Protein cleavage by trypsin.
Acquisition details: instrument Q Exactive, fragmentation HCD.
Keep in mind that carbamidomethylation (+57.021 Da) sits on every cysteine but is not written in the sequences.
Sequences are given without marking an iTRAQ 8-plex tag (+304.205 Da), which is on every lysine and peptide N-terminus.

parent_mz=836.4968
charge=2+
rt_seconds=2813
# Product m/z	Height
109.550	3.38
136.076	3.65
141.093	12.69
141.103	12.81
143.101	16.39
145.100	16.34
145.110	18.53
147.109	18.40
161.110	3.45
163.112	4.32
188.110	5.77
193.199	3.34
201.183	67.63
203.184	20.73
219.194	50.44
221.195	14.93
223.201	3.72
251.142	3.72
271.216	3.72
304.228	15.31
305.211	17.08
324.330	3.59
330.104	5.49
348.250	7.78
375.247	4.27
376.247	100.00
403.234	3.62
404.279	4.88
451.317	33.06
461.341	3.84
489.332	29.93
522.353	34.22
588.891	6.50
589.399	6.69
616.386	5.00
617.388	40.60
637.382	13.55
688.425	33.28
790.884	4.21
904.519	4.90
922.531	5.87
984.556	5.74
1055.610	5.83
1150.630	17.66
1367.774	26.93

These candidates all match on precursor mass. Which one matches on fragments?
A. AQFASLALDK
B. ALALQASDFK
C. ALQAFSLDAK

The answer is C. Number of matched b and y ions: 3 for A, 3 for B and 11 for C.

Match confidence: 99%
Peaks accounted for: 305.211 cleaved tag, 348.250 a1, 376.247 b1, 451.317 y1, 461.341 a2, 489.332 b2, 522.353 y2, 589.399 a3, 617.388 b3, 637.382 y3, 688.425 b4, 904.519 b6-H2O, 922.531 b6, 984.556 y6, 1055.610 y7, 1150.630 b8